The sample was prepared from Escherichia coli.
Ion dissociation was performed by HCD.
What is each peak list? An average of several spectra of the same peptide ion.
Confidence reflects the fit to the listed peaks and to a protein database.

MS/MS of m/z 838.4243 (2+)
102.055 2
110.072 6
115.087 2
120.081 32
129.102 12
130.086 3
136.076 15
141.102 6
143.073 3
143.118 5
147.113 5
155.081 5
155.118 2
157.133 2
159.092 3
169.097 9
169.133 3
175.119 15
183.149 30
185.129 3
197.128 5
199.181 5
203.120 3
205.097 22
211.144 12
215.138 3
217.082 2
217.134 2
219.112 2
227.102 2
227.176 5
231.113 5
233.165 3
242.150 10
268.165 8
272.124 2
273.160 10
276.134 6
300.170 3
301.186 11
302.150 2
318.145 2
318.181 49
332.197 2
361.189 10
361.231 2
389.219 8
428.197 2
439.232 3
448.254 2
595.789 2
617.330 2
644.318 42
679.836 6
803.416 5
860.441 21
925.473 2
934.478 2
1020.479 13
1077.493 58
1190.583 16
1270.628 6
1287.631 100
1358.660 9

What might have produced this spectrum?
FGLAPLGC(cam)GW(co2)VIWR
P(correct): 99%
Other possibilities: nothing close

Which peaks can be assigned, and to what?
imm. F at 120.081, internal-AP-CO at 141.102, internal-LA-CO at 157.133, imm. W at 159.092, internal-AP at 169.097, y1 at 175.119, internal-PL-CO at 183.149, internal-LA at 185.129, b2 at 205.097, internal-PL at 211.144, internal-GLA at 242.150, internal-PLG at 268.165, b3-H2O at 300.170, b3 at 318.181, b4 at 389.219, internal-PLGC(cam) at 428.197, y9^2+ at 595.789, y10^2+ at 644.318, y11^2+ at 679.836, y5 at 803.416, y6 at 860.441, y7 at 1020.479, y8 at 1077.493, y9 at 1190.583, y10 at 1287.631, y11 at 1358.660

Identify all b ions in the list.
b2, b3 and b4.

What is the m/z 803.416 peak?
Ion y5 is the peak at m/z 803.416: the last 5 residues (WVIWR), charge 1+.

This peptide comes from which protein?
Glutamate decarboxylase alpha (gadA, P69908), residues 277 to 290 (shared; other genes: 1).

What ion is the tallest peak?
That peak, m/z 1287.631, is y10: the last 10 residues (PLGCGWVIWR), charge 1+.